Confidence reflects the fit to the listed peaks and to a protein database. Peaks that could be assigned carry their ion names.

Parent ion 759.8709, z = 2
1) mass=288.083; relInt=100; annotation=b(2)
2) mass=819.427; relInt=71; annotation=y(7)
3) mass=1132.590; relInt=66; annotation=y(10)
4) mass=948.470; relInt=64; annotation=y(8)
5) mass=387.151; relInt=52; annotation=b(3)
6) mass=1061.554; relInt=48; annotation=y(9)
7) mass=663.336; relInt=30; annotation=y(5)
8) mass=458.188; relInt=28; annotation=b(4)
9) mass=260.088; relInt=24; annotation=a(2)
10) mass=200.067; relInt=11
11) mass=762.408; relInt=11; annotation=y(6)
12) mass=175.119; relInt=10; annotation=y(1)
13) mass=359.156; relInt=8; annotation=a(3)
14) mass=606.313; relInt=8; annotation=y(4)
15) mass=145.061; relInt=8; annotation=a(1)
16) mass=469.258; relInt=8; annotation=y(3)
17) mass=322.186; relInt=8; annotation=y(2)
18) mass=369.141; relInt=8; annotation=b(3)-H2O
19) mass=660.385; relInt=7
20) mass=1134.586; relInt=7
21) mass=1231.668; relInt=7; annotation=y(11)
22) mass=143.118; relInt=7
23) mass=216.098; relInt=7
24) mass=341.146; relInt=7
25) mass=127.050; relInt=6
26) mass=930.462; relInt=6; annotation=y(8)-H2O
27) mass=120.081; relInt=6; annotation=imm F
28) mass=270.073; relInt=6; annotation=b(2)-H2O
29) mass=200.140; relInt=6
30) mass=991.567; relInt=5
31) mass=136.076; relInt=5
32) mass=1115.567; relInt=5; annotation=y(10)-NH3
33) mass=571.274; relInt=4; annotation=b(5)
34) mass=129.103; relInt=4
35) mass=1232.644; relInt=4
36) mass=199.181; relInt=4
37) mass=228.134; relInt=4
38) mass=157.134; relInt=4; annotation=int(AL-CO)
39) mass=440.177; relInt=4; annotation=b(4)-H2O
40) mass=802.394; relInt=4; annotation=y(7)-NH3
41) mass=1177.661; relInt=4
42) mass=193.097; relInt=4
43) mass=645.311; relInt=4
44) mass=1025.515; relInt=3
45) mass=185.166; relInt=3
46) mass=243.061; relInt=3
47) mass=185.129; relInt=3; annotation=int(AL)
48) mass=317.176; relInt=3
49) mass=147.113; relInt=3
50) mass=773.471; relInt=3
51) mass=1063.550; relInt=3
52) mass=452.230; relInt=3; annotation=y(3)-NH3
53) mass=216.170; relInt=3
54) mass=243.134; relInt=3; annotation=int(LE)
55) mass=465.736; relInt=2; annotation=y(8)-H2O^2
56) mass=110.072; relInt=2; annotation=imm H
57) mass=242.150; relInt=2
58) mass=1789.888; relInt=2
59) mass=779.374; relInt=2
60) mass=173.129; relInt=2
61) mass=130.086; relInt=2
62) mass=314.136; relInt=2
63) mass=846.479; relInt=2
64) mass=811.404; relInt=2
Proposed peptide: [+57.0215]-DDVALEGVGHFFR
Confidence: 65%
Alternative assignments: DD[+57.0215]VALEGVGHFFR - 5%
Localization is not certain.

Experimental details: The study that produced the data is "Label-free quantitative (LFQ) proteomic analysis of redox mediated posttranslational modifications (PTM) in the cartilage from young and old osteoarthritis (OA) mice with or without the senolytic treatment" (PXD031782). This sample is of Mus musculus origin. Sample details: strain: C57BL/6; material: knee joint cartilage; health: osteoarthritis (anterior cruciate ligament transection). The enzyme used for digestion was trypsin. Data were collected on Q Exactive HF.